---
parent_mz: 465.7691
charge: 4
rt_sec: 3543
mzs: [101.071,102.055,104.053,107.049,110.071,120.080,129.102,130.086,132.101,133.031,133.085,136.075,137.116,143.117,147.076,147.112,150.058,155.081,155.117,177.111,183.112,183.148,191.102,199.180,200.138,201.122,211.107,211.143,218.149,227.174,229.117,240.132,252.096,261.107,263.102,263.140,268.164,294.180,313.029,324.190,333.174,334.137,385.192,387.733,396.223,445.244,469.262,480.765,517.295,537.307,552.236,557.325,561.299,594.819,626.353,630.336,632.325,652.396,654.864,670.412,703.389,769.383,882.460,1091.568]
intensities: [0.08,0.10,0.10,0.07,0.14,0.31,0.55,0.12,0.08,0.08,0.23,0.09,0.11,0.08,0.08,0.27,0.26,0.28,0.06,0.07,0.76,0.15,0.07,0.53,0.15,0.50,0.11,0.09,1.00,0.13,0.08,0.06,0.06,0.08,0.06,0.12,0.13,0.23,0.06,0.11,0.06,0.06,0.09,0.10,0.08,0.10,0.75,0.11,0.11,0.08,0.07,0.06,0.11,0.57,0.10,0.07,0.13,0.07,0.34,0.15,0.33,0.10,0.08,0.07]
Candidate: EVLLPGLQKLHDALDAK
Confidence in the match: 0.99
Mods: none
Elemental formula: C84H142N22O25
Calculated monoisotopic mass: 1859.0516 Da
Precursor error: -2.3 ppm
Explained intensity: 60%
Source protein: Fumarate hydratase, mitochondrial (FH, P07954)
Position in protein: 205-221
Protein's organism: Homo sapiens
Observed mass: 1859.047 Da
Residues whose order the peaks leave open: E1-V2, L7-K9, A13-L14
Peak assignments:
147.11 → y(1)
218.15 → y(2)
333.17 → y(3)
517.30 → y(5)
632.33 → y(6)
769.38 → y(7)
385.19 → y(7)^2
882.46 → y(8)
626.35 → y(11)^2
654.86 → y(12)^2
703.39 → y(13)^2
469.26 → y(13)^3
229.12 → b(2)
129.10 → y(1)-H2O
130.09 → y(1)-NH3
200.14 → y(2)-H2O
561.30 → y(10)-NH3^2
211.11 → b(2)-H2O
324.19 → b(3)-H2O
102.06 → a(1)
201.12 → a(2)
155.08 → int PG
183.15 → int LP-CO
199.18 → int LL-CO
211.14 → int LP
227.17 → int LL
268.16 → int LPG
396.22 → int PGLQ
101.07 → Imm-Q
110.07 → Imm-H

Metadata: Derived from Homo sapiens. Sample conditions: material: cell lysate; method: SILAC, Q Exactive; silac pair: MCF-10A vs MCF-7. These are HCD spectra.